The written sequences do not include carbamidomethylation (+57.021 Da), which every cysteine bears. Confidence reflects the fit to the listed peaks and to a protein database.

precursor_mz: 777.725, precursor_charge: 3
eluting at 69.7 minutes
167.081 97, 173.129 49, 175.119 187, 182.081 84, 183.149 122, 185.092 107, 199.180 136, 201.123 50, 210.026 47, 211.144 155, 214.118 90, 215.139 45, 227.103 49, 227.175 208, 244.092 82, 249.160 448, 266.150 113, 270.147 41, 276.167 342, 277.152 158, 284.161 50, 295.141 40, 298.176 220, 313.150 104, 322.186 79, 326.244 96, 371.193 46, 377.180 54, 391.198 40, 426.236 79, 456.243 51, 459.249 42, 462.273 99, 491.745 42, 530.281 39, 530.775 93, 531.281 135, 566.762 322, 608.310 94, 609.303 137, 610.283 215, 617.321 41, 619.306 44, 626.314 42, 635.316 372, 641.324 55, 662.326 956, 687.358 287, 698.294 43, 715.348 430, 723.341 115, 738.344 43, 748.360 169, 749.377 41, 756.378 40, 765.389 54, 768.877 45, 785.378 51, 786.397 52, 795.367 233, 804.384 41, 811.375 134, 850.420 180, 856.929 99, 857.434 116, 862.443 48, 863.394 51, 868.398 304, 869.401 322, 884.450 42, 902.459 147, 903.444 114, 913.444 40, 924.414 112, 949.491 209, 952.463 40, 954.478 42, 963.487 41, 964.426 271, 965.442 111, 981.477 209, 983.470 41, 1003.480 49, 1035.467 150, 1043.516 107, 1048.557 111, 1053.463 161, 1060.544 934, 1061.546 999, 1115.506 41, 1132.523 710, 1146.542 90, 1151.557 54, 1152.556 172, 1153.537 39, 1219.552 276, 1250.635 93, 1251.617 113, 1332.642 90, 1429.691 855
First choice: YLGGVEPSVPLSPATN[Deamidated]MSAHFR
Chance of being right: 90%
Runners-up: none close
Monoisotopic mass: 2330.1365 Da; Bond coverage: 16 of 21; Protein match: Basement membrane-specific heparan sulfate proteoglycan core protein (HSPG2, P98160); Protein positions: 4053-4074
Fragment assignments:
175.119: y1+
322.186: y2+
459.249: y3+
530.281: y4+
617.321: y5+
748.360: y6+
863.394: y7+
964.426: y8+
1035.467: y9+
1132.523: y10+
566.762: y10++
1219.552: y11+
610.283: y11++
1332.642: y12+
1429.691: y13+
715.348: y13++
856.929: y16++
277.152: b2+
391.198: b4+
619.306: b6+
902.459: b9+
1115.506: y10-NH3+
756.378: y14-NH3++
785.378: b8-H2O+
884.450: b9-H2O+
249.160: a2+
214.118: internal-GGV
266.150: internal-PSV-H2O
270.147: internal-PAT
284.161: internal-PSV
298.176: internal-PLS
857.434: y16++ M+1

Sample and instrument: Organism(s): Homo sapiens. Sample details: material: lung tissue; clinical group: adjacent non-malignant lung tissue; method: nanoLC-MS/MS, Q Exactive Plus, data-dependent, label-free. Fragmentation method: HCD.